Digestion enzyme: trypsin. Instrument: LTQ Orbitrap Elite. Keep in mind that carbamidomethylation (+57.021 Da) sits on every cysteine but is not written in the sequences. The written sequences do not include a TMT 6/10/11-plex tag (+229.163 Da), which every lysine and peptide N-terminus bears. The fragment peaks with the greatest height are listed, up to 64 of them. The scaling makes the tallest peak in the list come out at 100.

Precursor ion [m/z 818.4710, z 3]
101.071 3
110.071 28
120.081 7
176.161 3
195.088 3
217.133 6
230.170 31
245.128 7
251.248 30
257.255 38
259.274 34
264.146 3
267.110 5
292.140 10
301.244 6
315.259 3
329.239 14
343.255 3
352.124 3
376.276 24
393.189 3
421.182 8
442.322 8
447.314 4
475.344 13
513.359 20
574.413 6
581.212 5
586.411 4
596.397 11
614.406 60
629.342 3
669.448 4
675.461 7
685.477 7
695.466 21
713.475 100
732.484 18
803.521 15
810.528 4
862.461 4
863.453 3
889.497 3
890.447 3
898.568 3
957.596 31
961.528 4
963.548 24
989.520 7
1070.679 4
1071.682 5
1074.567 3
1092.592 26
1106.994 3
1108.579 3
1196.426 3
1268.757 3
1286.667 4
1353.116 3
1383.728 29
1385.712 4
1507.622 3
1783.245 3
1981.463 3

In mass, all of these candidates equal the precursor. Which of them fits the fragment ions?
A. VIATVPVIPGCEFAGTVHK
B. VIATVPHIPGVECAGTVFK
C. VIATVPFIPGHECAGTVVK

C.

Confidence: 0.99
Peak assignments:
376.276: y1
475.344: y2
574.413: y3
675.461: y4
732.484: y5
803.521: y6
963.548: y7
1092.592: y8
1286.667: y10
1383.728: y11
329.239: b1
442.322: b2
513.359: b3
614.406: b4
713.475: b5
810.528: b6
957.596: b7
1070.679: b8
862.461: y14-NH3^2
596.397: b4-H2O
695.466: b5-H2O
301.244: a1
586.411: a4
685.477: a5
195.088: int(GH)
217.133: int(PF-CO)
245.128: int(PF)
267.110: int(HE)
292.140: int(PGH)
421.182: int(PGHE)
581.212: int(PGHEC)
110.071: immonium H
120.081: immonium F
230.170: cleaved tag
1071.682: b8 M+1